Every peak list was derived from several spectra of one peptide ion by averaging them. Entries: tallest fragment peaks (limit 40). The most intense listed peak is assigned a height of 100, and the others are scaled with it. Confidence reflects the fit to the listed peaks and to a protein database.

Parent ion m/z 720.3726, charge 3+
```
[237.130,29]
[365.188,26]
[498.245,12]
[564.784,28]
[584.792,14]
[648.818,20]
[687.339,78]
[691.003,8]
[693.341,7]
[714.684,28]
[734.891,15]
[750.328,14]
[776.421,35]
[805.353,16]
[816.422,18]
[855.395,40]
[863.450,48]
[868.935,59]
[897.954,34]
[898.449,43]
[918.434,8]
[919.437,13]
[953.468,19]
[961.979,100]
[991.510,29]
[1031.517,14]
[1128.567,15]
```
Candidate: VHQYYNILHQSPELVYR [firm, 99%]
Modified residues: none
Molecular formula: C100H147N27O27
Explained intensity: 80%
Marked peaks: 776.421: y(6)+, 863.450: y(7)+, 991.510: y(8)+, 1128.567: y(9)+, 564.784: y(9)++, 734.891: y(12)++, 816.422: y(13)++, 897.954: y(14)++, 961.979: y(15)++, 687.339: y(16)+++, 237.130: b(2)+, 365.188: b(3)+, 805.353: b(6)+, 918.434: b(7)+, 1031.517: b(8)+, 584.792: b(9)++, 648.818: b(10)++, 953.468: y(15)-NH3++, 714.684: p-NH3+++, 898.449: y(14)++ M+1

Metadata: The analysed material came from Zea mays. Precursors were fragmented using CID.